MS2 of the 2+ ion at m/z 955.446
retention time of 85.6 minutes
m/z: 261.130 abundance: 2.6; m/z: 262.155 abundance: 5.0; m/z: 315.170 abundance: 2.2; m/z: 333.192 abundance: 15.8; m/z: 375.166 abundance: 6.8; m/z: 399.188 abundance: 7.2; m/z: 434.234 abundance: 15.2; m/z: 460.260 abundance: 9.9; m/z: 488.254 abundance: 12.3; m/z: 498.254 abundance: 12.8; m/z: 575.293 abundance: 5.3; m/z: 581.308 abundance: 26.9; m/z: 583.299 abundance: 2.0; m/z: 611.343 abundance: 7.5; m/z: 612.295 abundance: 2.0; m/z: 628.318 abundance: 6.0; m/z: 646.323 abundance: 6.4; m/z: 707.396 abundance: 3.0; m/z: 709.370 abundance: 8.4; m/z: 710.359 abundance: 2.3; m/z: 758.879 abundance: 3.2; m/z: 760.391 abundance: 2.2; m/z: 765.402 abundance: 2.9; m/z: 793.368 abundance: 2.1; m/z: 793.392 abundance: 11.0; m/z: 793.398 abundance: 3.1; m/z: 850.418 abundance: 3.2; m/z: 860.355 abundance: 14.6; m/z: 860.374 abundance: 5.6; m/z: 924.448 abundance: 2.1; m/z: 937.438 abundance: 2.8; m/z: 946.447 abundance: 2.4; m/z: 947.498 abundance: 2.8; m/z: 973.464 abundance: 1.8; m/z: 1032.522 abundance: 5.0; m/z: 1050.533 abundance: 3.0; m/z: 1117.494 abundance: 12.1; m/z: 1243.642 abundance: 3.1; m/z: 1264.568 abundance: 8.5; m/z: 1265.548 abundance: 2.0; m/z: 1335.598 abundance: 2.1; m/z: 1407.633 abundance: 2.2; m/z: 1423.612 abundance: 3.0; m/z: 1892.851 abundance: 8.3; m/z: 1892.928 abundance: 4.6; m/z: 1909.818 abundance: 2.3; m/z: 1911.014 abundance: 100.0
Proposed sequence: M(+15.99)INISAFGSIC(+47.98)QFTASR
Est. probability: 0.90
Molecular formula: C80H128N22O28S2 | Bonds covered: 14 of 16
Ion assignments:
ion	m/z
y2	262.16
y3	333.19
y4	434.23
y5	581.31
y6	709.37
y7	860.36
y10	1117.49
y11	1264.57
y12	1335.60
b2	261.13
b3	375.17
b4	488.25
b5	575.29
b6	646.32
b7	793.39
b8	850.42
b9	937.44
b10	1050.53
b6-H2O	628.32
b10-H2O	1032.52
a4	460.26
a7	765.40
precursor-H2O²⁺	946.45
internal NIS	315.17

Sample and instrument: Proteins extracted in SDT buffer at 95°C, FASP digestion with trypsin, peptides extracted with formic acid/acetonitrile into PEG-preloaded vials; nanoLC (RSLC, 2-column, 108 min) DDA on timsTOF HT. Protein cleavage by trypsin. Instrument = timsTOF HT.